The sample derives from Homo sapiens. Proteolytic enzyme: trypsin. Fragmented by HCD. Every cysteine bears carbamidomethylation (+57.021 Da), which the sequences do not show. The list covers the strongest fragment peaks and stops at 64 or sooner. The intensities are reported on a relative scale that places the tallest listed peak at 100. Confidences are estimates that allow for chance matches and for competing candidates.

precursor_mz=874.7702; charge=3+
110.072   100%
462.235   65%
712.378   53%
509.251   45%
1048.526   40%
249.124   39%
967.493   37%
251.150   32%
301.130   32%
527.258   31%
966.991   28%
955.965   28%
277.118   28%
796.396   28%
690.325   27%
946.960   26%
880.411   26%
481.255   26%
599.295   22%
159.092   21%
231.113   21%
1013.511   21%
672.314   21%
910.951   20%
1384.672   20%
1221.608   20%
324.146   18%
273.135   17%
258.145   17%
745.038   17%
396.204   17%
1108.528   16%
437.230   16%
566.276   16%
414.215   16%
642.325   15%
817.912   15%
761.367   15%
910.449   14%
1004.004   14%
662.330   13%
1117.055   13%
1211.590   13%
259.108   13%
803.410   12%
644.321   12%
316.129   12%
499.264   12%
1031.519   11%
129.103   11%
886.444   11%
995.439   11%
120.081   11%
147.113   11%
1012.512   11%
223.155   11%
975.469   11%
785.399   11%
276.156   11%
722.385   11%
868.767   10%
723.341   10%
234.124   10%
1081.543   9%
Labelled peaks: {"110.072": "imm. H", "120.081": "imm. F", "129.103": "y_1-H2O", "147.113": "y_1", "159.092": "imm. W", "223.155": "IH-CO internal", "249.124": "a_2", "251.150": "IH internal", "258.145": "y_2-H2O", "259.108": "b_2-H2O", "273.135": "HY-CO internal", "276.156": "y_2", "277.118": "b_2", "301.130": "HY internal", "316.129": "WE internal", "324.146": "HW internal", "414.215": "IHY internal", "437.230": "IHW internal", "462.235": "y_3", "499.264": "a_4", "509.251": "b_4-H2O", "527.258": "b_4", "566.276": "IHWE internal", "599.295": "y_4", "662.330": "a_5", "672.314": "b_5-H2O", "690.325": "b_5", "712.378": "y_5", "745.038": "y_18³⁺", "785.399": "b_6-H2O", "796.396": "y_13²⁺", "803.410": "b_6", "868.767": "precursor-H2O³⁺", "910.449": "y_15²⁺", "910.951": "y_15²⁺ 13C", "946.960": "b_16-H2O²⁺", "955.965": "b_16²⁺", "966.991": "y_16²⁺", "967.493": "y_16²⁺ 13C", "1012.512": "b_17²⁺", "1013.511": "b_8-H2O", "1031.519": "b_8", "1048.526": "y_17²⁺", "1117.055": "y_18²⁺", "1211.590": "y_10"}
Interpretation: EFIHYLLDSHRPVGMDIHWEK
How sure: secure, 99%
Calculated monoisotopic mass: 2621.2849 Da
Precursor mass error: +1.5 ppm
Explained intensity: 79%
Protein's organism: Homo sapiens
Order not shown by the fragments: E1-F2, L7-D8, S9-R11, P12-D16